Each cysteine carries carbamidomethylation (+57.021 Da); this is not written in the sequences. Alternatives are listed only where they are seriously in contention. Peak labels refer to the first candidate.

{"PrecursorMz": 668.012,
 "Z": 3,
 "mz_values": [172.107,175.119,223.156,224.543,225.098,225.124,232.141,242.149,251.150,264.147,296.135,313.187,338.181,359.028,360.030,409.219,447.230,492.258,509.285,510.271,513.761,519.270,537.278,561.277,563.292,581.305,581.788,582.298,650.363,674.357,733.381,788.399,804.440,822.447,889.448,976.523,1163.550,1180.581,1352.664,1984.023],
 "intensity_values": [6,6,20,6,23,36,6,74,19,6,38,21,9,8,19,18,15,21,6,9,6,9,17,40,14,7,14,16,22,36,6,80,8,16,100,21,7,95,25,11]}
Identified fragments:
175.119 y1+
232.141 y2+
447.230 y4+
561.277 y5+
674.357 y6+
788.399 y7+
889.448 y8+
513.761 y9++
1180.581 y11+
1352.664 y13+
733.381 y14++
242.149 b2+
313.187 b3+
537.278 b5+
650.363 b6+
822.447 b8+
976.523 b10+
1163.550 y11-NH3+
581.788 y11-H2O++
225.124 b2-NH3+
519.270 b5-H2O+
804.440 b8-H2O+
509.285 a5+
223.156 HI-CO internal
225.098 SH internal
251.150 HI internal
296.135 ASH internal
338.181 SHI internal
409.219 ASHI internal
Plausible peptides: {"LQASHITAPGHTNLNSQGR": "99%"}
Bond coverage: 13 of 18; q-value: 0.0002; Observed mass: 2001.014 Da; Order taken from the database: L1-Q2, S4-H5, T7-A8, P9-G10, S16-Q17

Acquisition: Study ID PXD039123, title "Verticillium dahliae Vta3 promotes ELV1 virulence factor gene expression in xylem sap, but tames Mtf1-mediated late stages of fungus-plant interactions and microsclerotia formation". The sample was sourced from Verticillium dahliae JR2. Cleaved with trypsin. For these measurements the instrument was Q Exactive HF. Fragment m/z values are singly charged equivalents where a charge could be assigned, and as recorded otherwise.